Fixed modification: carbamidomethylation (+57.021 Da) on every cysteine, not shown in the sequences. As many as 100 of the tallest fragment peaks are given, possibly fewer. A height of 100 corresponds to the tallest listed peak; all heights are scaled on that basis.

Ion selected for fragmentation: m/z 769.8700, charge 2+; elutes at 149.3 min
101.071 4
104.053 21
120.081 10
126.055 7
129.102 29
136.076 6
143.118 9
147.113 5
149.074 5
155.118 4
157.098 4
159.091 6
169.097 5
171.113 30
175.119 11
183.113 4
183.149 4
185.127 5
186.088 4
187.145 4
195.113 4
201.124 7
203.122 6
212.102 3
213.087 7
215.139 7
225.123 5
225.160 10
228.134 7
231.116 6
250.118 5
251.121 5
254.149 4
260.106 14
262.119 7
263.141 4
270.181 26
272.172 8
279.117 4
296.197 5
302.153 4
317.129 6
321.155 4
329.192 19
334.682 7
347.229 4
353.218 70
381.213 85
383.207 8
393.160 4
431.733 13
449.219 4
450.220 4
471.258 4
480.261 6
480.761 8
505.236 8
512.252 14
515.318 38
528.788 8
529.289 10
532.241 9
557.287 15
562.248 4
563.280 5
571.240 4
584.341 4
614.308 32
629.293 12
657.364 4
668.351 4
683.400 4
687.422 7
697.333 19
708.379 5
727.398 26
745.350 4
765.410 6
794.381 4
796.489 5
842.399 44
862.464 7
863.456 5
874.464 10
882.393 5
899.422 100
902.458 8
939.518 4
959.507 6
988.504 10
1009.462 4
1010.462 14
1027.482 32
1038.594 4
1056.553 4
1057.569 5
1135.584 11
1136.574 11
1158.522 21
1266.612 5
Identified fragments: 101.071 (Q immonium); 104.053 (M immonium); 129.102 (int GV-CO); 143.118 (int LG-CO); 157.098 (int GV); 171.113 (int LG); 175.119 (y_1); 186.088 (int QG); 203.122 (int VM-CO); 225.123 (b_2); 231.116 (int VM); 254.149 (a_3); 260.106 (int MQ); 270.181 (int LGV); 272.172 (y_2); 317.129 (int MQG); 329.192 (y_3); 353.218 (a_4); 381.213 (b_4); 450.220 (y_9(2+)); 512.252 (b_5); 557.287 (y_5); 571.240 (int PMGPMG); 614.308 (y_6); 629.293 (y_12(2+)); 697.333 (b_7); 745.350 (y_7); 794.381 (b_8); 842.399 (y_8); 882.393 (y_9-NH3); 899.422 (y_9); 1010.462 (y_10-NH3); 1027.482 (y_10); 1158.522 (y_11)
Best hit: (pyro)-QLGVMQGPMGPMGPR 99%
Precursor error: +3.3 ppm
Matched intensity: 60%
Bond coverage: 12 of 14
Protein: Collagen alpha-1(II) chain (COL2A1, P02458)
Residues: 195-209
Organism: Homo sapiens
Order taken from the database: Q1-L2, P11-M12

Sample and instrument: The analysed material came from Homo sapiens. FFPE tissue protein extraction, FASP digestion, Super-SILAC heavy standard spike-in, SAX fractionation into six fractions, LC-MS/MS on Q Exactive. Sample details: material: prostate tissue, formalin-fixed paraffin-embedded; method: Super-SILAC spike-in standard, SAX fractionation, Q Exactive; extract: whole cell protein extract, FASP digest. Peptides were fragmented with HCD.